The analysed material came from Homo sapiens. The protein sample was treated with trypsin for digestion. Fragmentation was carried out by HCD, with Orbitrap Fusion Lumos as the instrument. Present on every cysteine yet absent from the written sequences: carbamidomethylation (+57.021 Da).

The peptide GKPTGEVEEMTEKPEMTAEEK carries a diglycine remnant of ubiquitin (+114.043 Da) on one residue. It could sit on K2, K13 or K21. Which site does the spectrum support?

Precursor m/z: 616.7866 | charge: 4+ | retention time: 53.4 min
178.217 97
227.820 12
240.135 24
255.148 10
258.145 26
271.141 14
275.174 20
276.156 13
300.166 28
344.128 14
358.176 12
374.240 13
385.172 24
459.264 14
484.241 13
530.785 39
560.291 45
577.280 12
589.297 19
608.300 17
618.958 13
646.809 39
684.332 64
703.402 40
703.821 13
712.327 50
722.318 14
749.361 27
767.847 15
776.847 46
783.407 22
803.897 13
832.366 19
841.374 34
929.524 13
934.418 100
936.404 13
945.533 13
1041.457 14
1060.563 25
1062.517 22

It sits on K2: GK(+114.04)PTGEVEEMTEKPEMTAEEK. What is seen for b6 at 684.332, y12(2+) at 712.327 and y13(2+) at 776.847 fits K2 and does not fit K13. b6 at 684.332, y12(2+) at 712.327 and y8 at 934.418 can be matched with the modification on K2, but not with it on K21.

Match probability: 0.99
Interpreted peaks: 934.418 (y8) | 684.332 (b6) | 712.327 (y12(2+)) | 776.847 (y13(2+)) | 646.809 (y11(2+)) | 841.374 (y14(2+)) | 300.166 (b2) | 258.145 (y2-H2O) | 385.172 (int(PTGE)) | 1062.517 (y9) | 783.407 (b7) | 832.366 (y14-H2O(2+)) | 767.847 (y13-H2O(2+)) | 722.318 (y19(3+)) | 703.821 (y12-NH3(2+)) | 276.156 (y2) | 484.241 (int(EKPE)) | 577.280 (y5)